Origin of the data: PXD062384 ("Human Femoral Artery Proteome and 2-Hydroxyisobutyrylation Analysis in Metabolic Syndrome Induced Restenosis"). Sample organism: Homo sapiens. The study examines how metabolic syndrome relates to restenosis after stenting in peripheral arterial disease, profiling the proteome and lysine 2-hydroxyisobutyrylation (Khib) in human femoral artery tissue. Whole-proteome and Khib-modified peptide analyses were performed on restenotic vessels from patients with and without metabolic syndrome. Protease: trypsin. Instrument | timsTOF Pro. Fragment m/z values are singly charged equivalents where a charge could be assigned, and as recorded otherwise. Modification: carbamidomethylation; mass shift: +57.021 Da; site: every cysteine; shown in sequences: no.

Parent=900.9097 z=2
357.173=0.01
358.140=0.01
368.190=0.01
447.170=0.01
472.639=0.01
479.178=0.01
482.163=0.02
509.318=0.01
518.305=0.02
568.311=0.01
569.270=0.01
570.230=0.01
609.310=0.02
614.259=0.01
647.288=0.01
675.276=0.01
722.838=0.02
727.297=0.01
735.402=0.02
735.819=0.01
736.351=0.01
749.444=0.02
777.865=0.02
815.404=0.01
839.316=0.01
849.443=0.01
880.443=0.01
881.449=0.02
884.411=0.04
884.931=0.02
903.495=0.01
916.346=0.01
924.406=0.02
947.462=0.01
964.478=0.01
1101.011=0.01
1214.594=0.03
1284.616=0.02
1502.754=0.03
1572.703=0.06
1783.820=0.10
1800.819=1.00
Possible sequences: {"EVQCASYNNKPFMGR": "90%"}
Calculated monoisotopic mass: 1799.8083 Da | Precursor mass error: -1.9 ppm | Bond coverage: 6 of 14 | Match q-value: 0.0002 | From protein: Thrombospondin type-1 domain-containing protein 4 (THSD4, Q6ZMP0) | Residues: 315-329 | Organism: Homo sapiens | Measured neutral mass: 1799.805 Da | Residues the ladder does not order: E1-V2, A5-S6, Y7-N8, K10-R15
Interpreted peaks:
p 1800.819
y13 1572.703
y11 1284.616
y6 735.402
y12++ 722.838
y13-H2O++ 777.865
b6 675.276
y7 849.443
b5-H2O 570.230
b3 357.173